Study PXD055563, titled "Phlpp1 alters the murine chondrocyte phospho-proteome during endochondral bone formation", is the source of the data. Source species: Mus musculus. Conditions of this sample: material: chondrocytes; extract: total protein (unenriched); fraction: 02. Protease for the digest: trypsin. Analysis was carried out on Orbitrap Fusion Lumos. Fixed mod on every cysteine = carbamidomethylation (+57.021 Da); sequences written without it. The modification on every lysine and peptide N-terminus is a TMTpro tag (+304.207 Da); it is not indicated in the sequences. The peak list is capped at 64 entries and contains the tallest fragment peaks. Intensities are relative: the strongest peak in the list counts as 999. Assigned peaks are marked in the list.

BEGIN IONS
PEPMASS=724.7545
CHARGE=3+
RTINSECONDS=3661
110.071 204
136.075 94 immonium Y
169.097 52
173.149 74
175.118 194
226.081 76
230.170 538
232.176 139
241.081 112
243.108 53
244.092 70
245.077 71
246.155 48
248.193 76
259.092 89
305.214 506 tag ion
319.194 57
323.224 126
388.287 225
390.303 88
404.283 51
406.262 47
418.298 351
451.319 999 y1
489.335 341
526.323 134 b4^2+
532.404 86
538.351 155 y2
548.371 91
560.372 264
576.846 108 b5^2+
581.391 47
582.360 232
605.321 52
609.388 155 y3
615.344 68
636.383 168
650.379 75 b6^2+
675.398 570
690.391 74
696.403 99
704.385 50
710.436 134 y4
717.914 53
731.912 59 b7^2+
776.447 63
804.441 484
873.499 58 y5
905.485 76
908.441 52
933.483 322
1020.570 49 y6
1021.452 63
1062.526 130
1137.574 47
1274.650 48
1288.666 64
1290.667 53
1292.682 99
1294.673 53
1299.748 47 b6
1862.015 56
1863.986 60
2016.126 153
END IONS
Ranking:
1. KGQETFYTASK (confidence 99%)
Theoretical neutral mass: 2171.2408 Da
Precursor mass error: +0.4 ppm
Cleavages seen: 7 of 10
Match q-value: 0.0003
Source protein: Thioredoxin reductase 3 (Txnrd3, Q99MD6)
Organism: Mus musculus
Precursor neutral mass: 2171.242 Da
Order not fixed by the main ion series: K1-E4
Likely interfering peptide: LAADEEENADNNMK [z=3] - b2 at 489.335 | b3 at 560.372 | y2 at 582.360 | b4 at 675.398 | y3 at 696.403 | b5 at 804.441 | b6 at 933.483 | b7 at 1062.526